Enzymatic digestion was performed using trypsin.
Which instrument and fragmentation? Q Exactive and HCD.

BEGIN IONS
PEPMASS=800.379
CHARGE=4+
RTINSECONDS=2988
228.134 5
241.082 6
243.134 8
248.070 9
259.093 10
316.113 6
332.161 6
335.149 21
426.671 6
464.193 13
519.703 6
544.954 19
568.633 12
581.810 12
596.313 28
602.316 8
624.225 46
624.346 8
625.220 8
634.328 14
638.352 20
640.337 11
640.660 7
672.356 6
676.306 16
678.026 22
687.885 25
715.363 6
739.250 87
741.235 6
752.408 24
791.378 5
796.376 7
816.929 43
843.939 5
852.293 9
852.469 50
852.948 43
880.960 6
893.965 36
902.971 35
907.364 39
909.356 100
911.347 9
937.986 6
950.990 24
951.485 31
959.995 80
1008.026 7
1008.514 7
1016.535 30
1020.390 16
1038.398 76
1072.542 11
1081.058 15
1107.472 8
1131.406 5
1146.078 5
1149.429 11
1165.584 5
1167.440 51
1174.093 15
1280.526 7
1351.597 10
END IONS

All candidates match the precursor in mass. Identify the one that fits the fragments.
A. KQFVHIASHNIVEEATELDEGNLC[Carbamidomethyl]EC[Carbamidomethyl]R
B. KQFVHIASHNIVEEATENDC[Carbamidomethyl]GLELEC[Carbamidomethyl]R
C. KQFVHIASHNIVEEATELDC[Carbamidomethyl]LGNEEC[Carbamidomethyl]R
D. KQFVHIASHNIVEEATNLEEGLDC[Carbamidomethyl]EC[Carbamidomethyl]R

It is D, KQFVHIASHNIVEEATNLEEGLDC[Carbamidomethyl]EC[Carbamidomethyl]R. The b and y ions that match come to 13 for A, 11 for B, 11 for C and 25 for D.

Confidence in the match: high
Peak identities:
NI internal	228.13
EE-H2O internal	241.08
LE internal	243.13
EE internal	259.09
EEG internal	316.11
y2	335.15
y6^2+	426.67
y3	464.19
y8^2+	519.70
b14^3+	544.95
b15^3+	568.63
b10^2+	581.81
b16^3+	602.32
y4	624.23
b11^2+	638.35
b17^3+	640.34
b18^3+	678.03
b12^2+	687.89
y5	739.25
b13^2+	752.41
b14^2+	816.93
b15-NH3^2+	843.94
b16-H2O^2+	893.97
b16^2+	902.97
y7	909.36
b17-H2O^2+	950.99
b17-NH3^2+	951.49
b17^2+	960.00
b18-NH3^2+	1008.03
b18^2+	1016.54
y8-H2O	1020.39
y8	1038.40
b19-NH3^2+	1072.54
b19^2+	1081.06
y9-H2O	1149.43
b21-NH3^2+	1165.58
y9	1167.44
b21^2+	1174.09
y10	1280.53